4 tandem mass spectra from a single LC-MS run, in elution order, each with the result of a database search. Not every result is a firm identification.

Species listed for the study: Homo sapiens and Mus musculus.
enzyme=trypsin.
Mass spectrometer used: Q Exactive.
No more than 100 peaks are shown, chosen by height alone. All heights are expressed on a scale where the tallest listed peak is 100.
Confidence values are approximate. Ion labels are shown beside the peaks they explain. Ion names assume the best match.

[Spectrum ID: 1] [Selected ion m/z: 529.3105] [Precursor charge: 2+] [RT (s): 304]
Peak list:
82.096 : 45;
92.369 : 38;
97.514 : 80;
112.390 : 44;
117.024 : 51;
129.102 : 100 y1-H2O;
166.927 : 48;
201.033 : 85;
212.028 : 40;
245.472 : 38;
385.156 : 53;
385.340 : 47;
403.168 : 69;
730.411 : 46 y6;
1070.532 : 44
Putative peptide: KQAAQERVK
ID confidence: 60%

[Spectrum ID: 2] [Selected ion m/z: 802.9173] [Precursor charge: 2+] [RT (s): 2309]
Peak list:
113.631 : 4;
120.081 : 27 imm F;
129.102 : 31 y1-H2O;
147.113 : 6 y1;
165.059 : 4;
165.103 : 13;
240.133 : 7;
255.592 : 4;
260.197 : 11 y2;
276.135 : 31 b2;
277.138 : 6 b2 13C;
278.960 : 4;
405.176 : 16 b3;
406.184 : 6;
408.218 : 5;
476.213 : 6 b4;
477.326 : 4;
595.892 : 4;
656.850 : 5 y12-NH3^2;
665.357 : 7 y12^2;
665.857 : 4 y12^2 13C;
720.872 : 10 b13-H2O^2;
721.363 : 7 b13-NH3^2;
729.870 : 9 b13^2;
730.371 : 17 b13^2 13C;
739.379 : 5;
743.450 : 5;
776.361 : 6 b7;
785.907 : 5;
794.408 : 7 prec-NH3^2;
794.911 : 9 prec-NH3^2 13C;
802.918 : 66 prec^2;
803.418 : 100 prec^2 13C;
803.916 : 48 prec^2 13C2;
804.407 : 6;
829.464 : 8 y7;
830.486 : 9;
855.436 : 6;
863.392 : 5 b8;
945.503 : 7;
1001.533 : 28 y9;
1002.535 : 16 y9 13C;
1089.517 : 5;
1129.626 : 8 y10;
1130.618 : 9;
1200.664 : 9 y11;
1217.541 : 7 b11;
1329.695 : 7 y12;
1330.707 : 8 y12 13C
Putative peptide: FQEAKGDSPQEKLK
ID confidence: 99%
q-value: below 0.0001

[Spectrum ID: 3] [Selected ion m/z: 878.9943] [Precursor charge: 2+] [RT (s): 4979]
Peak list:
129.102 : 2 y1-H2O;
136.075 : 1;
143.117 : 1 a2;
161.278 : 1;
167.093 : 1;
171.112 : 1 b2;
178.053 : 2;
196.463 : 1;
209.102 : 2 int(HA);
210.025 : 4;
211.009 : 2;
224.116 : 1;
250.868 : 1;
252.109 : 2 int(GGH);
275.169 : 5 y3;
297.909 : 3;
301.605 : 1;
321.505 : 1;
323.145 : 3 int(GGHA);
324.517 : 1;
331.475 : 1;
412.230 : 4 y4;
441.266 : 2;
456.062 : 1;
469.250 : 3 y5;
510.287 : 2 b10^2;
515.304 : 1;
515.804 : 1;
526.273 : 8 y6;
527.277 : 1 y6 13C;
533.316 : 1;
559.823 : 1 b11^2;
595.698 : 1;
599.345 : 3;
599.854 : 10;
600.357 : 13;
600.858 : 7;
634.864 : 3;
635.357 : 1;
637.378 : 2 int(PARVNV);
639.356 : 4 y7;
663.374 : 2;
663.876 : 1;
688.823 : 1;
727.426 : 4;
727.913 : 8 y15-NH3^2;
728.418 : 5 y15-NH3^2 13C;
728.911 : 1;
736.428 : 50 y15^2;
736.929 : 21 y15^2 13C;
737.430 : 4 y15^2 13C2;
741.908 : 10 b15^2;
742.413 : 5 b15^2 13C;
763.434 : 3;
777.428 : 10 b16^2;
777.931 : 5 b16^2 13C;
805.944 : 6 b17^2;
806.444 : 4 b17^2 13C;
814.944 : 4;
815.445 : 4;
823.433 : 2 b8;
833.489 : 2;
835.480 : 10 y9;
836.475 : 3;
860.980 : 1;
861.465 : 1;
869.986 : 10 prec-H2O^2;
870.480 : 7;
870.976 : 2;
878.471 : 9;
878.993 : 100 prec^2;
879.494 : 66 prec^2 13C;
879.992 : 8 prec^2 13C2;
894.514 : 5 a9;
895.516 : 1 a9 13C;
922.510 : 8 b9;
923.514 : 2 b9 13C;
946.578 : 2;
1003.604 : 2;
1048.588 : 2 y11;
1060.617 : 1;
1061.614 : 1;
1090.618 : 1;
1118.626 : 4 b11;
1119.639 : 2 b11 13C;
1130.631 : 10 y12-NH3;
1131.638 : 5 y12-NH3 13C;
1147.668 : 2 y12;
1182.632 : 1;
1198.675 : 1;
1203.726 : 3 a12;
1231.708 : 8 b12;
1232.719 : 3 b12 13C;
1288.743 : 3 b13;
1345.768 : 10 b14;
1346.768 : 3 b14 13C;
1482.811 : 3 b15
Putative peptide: GLDPARVNVPVIGGHAGK
ID confidence: 99%
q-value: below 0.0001

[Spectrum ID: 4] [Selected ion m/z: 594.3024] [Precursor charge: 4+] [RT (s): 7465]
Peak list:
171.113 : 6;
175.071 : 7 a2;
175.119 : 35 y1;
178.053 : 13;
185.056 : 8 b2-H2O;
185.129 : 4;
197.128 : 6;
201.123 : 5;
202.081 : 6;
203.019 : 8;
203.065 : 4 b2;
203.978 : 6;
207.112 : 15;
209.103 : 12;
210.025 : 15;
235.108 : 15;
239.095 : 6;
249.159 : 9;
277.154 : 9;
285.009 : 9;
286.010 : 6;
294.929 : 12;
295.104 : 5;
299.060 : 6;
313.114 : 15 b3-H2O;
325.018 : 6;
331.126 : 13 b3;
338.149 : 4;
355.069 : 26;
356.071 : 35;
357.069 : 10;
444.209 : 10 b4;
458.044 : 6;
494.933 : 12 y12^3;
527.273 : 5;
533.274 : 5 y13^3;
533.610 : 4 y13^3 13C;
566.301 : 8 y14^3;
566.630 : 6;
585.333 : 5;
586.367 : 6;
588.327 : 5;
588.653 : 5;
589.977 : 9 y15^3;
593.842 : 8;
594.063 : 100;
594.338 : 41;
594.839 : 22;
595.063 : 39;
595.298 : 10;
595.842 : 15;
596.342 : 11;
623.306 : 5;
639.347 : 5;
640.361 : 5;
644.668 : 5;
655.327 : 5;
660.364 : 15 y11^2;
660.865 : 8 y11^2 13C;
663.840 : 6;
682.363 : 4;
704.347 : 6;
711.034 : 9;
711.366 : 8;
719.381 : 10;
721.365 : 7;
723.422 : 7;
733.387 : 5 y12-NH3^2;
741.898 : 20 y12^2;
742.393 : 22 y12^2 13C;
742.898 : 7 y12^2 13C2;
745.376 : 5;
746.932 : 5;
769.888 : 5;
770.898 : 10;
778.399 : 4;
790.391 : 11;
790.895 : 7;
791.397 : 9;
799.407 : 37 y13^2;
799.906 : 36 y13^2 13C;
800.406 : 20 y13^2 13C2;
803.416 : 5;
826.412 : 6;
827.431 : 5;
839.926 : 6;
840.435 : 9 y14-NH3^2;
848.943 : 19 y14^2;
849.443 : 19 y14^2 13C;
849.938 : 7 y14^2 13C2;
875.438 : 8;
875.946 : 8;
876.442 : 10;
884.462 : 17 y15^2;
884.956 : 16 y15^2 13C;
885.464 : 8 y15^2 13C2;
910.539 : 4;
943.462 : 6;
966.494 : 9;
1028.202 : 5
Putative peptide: DSQLYAVDYETLTRPFSGRR
ID confidence: 99%
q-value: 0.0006